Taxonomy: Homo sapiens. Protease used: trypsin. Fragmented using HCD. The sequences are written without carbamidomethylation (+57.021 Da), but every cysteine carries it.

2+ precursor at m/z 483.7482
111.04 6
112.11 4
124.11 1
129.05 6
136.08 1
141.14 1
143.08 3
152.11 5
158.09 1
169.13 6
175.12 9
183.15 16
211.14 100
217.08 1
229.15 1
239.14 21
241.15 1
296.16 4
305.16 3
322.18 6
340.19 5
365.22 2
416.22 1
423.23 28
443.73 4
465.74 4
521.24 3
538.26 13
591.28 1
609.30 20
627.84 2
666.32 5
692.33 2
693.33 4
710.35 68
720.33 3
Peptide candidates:
#1 [Acetyl]-TITADTFR	secure, 99%
Modified residues: acetylation on the N-terminus
Elemental formula: C42H67N11O15
Backbone bonds with an ion: 5 of 7
Stretches of unproven order: T1-I2, T6-F7
Fragment ions: y(6) 710.35, y(3) 423.23, b(2)-H2O 239.14, y(5) 609.30, y(4) 538.26, y(1) 175.12, b(3)-H2O 340.19, y(4)-NH3 521.24, y(2)-NH3 305.16, y(6)-H2O 692.33, y(1)-NH3 158.09, y(5)-H2O 591.28, a(2) 229.15, internal-DT 217.08